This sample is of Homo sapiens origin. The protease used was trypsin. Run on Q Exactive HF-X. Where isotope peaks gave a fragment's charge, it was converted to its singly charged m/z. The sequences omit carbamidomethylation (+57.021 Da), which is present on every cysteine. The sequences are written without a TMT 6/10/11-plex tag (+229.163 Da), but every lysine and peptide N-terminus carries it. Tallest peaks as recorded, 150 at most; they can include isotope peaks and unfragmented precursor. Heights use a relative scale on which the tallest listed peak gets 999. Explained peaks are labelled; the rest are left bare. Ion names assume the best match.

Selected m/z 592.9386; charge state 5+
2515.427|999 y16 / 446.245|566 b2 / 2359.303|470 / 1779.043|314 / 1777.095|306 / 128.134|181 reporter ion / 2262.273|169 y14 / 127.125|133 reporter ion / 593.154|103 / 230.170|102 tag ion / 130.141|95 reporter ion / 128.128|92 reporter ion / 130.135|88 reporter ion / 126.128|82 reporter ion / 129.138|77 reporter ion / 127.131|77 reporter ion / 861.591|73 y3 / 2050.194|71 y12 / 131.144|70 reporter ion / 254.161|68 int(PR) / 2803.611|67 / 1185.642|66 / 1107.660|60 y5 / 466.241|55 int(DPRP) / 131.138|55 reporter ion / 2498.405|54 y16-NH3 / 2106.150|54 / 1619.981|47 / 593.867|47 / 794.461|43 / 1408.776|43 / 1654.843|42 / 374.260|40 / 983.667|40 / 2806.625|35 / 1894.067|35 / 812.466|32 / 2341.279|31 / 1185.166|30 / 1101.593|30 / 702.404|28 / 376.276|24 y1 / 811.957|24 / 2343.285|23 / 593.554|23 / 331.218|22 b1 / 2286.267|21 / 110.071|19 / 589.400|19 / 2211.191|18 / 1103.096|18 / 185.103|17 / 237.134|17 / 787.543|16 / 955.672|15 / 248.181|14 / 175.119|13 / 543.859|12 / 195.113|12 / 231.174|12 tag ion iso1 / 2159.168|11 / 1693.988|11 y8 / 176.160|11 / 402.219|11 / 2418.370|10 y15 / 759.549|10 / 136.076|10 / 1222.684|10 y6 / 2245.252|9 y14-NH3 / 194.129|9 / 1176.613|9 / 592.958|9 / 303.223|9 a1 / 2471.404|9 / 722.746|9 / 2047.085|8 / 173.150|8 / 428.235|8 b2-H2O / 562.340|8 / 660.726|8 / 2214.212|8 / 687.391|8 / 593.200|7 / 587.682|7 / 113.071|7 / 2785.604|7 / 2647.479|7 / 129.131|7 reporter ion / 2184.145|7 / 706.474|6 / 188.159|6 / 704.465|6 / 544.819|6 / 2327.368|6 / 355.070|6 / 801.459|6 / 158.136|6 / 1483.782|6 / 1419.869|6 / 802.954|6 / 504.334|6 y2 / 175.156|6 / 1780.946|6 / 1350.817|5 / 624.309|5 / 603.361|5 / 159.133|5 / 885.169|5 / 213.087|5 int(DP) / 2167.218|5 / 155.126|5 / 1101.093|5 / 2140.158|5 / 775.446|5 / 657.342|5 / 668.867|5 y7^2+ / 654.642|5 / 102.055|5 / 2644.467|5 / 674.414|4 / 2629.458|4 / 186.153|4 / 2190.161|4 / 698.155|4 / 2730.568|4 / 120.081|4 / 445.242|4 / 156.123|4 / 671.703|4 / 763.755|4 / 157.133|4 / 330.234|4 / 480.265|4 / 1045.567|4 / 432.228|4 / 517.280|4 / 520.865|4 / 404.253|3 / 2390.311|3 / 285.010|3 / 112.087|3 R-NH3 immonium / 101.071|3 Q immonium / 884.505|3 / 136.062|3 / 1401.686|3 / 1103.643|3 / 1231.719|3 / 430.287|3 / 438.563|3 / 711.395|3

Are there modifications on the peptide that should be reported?
No, nothing to report.

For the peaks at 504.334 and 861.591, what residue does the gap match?
Difference 357.257, in line with lysine (K) with a TMT 6/10/11-plex tag (residue mass 357.258).

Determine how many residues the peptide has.
Its length is 18 residues.

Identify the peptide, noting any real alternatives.
TDPRPDAATIKNDMDKQK
Probability correct: 0.99